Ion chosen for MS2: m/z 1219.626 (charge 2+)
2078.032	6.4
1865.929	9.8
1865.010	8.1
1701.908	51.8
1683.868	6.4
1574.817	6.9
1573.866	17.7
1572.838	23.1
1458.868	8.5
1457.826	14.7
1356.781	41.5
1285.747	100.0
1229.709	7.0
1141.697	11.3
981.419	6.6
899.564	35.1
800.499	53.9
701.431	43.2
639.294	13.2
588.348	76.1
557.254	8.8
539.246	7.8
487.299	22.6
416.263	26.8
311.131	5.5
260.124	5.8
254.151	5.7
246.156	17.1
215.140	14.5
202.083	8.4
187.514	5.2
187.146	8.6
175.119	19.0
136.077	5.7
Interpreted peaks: nothing assigned
First choice: not identified

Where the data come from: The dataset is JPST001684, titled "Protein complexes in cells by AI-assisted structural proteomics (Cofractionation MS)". Material from Bacillus subtilis subsp. subtilis str. 168 was analysed. Recorded for this sample: strain: 168. Digestion: trypsin. Spectrometer: Q Exactive.